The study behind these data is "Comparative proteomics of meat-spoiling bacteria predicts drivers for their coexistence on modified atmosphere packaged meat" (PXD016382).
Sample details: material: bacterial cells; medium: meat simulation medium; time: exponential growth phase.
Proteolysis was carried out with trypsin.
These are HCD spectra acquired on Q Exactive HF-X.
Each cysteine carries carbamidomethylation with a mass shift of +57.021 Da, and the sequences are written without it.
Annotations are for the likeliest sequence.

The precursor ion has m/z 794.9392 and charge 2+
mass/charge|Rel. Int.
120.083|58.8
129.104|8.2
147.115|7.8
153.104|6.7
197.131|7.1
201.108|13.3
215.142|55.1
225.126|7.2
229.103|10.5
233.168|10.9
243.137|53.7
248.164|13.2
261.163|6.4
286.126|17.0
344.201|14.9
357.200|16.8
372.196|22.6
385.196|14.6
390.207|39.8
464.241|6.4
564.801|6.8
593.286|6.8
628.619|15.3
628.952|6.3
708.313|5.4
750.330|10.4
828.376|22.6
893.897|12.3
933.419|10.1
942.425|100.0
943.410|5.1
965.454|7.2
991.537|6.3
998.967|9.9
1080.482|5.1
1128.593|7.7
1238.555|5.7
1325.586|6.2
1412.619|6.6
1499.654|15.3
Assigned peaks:
| m/z | ion |
|---|---|
| 120.083 | imm F |
| 129.104 | y1-H2O |
| 147.115 | y1 |
| 344.201 | b3-H2O |
| 564.801 | y10++ |
| 991.537 | y9 |
| 1128.593 | y10 |
What it could be:
1. FTLVHNGVIENFAK (confidence 0.90)
PTMs: none; Calculated mass: 1587.8409 Da; Error: +14.4 ppm; Matched intensity: 17%; Cleavages seen: 3 of 13; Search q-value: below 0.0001; Protein: Glutamine--fructose-6-phosphate aminotransferase [isomerizing] (glmS, A0A5F0MH84); Protein positions: 95-108; Taxon: Carnobacterium divergens